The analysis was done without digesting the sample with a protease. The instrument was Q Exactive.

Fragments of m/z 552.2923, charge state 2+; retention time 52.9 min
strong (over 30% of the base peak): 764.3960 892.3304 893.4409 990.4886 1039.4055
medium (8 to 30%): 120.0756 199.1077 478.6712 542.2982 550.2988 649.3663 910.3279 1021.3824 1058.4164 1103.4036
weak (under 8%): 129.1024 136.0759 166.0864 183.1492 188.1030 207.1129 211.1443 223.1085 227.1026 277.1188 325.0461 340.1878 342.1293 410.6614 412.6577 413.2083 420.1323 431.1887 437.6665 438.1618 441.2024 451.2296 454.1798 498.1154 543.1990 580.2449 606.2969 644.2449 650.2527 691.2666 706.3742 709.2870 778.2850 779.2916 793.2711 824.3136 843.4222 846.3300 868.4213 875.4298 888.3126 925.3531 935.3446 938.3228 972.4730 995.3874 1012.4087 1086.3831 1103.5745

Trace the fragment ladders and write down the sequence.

The precursor ion at m/z 552.2923 carries charge 2+, so its neutral mass is 1102.570 Da.

y ladder from the C-terminus, baseline water + proton = 19.018:
y1 166.0864: +147.0686 = F
y3 451.2296: +285.1432 = maybe E + R, or V + W; order not shown
y4 550.2988: +99.0692 = V
y5 649.3663: +99.0675 = V
y6 764.3960: +115.0297 = D
y7 893.4409: +129.0449 = E
y8 990.4886: +97.0477 = P
Spacing between the final y ion and MH+: 113.09 = L/I

b series, read from the N-terminus, beginning at a proton (1.007):
b2 211.1443: +210.1370 = maybe L/I + P; order not shown
b3 340.1878: +129.0435 = E

Partial sequence: LPEDVV<285.1432>F. Any L could be I.

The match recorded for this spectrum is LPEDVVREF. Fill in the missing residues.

285.1432: RE, 285.144 by calculation
Total: 1102.566 Da calculated, 1102.570 Da from the precursor.

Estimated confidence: firm
Matched peaks:
| m/z | ion |
|---|---|
| 166.0864 | y1 |
| 183.1492 | a2 |
| 199.1077 | PE-CO internal |
| 211.1443 | b2 |
| 227.1026 | PE internal |
| 277.1188 | y2-H2O |
| 340.1878 | b3 |
| 342.1293 | PED internal |
| 451.2296 | y3 |
| 550.2988 | y4 |
| 649.3663 | y5 |
| 764.3960 | y6 |
| 875.4298 | y7-H2O |
| 893.4409 | y7 |
| 972.4730 | y8-H2O |
| 990.4886 | y8 |
| 1103.5745 | precursor |